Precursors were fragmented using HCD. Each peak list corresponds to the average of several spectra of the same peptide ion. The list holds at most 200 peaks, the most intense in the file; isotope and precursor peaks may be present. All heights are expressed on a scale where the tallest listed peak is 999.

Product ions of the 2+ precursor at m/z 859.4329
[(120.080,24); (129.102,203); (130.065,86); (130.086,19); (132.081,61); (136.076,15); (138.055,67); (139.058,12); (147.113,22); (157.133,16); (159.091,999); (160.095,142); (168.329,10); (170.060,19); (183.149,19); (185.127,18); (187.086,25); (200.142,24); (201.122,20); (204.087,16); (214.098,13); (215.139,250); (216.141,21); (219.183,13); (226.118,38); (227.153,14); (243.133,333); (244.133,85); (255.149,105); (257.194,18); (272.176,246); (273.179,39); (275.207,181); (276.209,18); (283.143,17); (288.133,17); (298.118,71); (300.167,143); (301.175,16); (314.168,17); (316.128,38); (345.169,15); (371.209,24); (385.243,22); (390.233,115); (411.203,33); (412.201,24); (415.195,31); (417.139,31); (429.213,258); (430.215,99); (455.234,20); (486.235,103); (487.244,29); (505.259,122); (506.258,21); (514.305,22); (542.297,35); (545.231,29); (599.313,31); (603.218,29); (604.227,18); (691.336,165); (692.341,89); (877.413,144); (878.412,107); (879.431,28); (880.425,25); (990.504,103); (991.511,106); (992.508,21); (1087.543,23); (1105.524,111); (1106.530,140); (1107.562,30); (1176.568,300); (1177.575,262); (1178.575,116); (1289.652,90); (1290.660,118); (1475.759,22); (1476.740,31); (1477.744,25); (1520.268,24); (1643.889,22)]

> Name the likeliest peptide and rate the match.
LEWLADIWWDDKK
Chance of being right: 99%

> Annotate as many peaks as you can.
y1-H2O at 129.10, y1-NH3 at 130.09, y1 at 147.11, LA-CO internal at 157.13, W immonium at 159.09, W immonium iso1 at 160.10, LA internal at 185.13, a2 at 215.14, a2 iso1 at 216.14, b2 at 243.13, DK internal at 244.13, y2-H2O at 257.19, WL-CO internal at 272.18, WL-CO internal iso1 at 273.18, y2 at 275.21, y2 iso1 at 276.21, EW-CO internal at 288.13, EW-H2O internal at 298.12, WL internal at 300.17, WL internal iso1 at 301.18, EW internal at 316.13, WLA internal at 371.21, y3 at 390.23, b3-H2O at 411.20, DIW internal at 415.20, WDD internal at 417.14, b3 at 429.21, b3 iso1 at 430.22, WLAD internal at 486.24, y4-H2O at 487.24, y4 at 505.26, y4 iso1 at 506.26, a4 at 514.31, b4 at 542.30, WDDK internal at 545.23, WWDD internal at 603.22, WWDD internal iso1 at 604.23, y5 at 691.34, y5 iso1 at 692.34, y6 at 877.41, y6 iso1 at 878.41, y7 at 990.50, y7 iso1 at 991.51, y7 iso2 at 992.51, y8 at 1105.52, y8 iso1 at 1106.53, y9 at 1176.57, y9 iso1 at 1177.58, y9 iso2 at 1178.58, y10 at 1289.65, y10 iso1 at 1290.66

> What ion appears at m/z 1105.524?
The m/z 1105.524 peak is y8, meaning the last 8 residues (DIWWDDKK), charge 1+.

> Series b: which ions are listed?
b2, b3 and b4.

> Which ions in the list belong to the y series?
y1, y2, y3, y4, y5, y6, y7, y8, y9 and y10.